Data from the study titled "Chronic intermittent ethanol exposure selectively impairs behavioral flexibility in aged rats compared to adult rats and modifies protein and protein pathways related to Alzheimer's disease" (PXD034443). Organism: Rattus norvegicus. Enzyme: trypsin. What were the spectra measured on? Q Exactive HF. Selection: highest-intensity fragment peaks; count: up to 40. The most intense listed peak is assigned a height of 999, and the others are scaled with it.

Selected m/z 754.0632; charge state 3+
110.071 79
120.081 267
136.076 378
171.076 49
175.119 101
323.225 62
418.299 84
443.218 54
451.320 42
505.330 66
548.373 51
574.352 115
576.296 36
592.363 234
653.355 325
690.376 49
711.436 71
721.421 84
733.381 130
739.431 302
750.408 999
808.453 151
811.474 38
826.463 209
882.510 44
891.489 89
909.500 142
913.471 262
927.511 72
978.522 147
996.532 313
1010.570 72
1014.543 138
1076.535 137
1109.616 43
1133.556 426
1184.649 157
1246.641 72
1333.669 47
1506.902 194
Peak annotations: 175.119 y1 +R; 443.218 y3 +MH; 653.355 y5 +PI; 750.408 y6 +P; 913.471 y7 +Y; 1076.535 y8 +Y; 1133.556 y9 +G; 1246.641 y10 +L; 1333.669 y11 +S; 418.299 b1 +[+304.2071]-L; 505.330 b2 +S; 592.363 b3 +S; 739.431 b4 +F; 826.463 b5 +S; 927.511 b6 +T; 1014.543 b7 +S; 1184.649 b9 +LG; 733.381 y6-NH3; 574.352 b3-H2O; 721.421 b4-H2O; 808.453 b5-H2O; 909.500 b6-H2O; 996.532 b7-H2O; 1109.616 b8-H2O; 711.436 a4; 576.296 internal-PPIMH; 110.071 immonium H; 120.081 immonium F; 136.076 immonium Y
Likeliest peptide: [+304.2071]-LSSFSTSLGYYPPIMHR - near certain
Modifications: a TMTpro tag on the N-terminus
Formula: C98[13C]7H159N23[15N]2O28S
Calculated monoisotopic mass: 2259.1683 Da
Backbone bonds with an ion: 14 of 16
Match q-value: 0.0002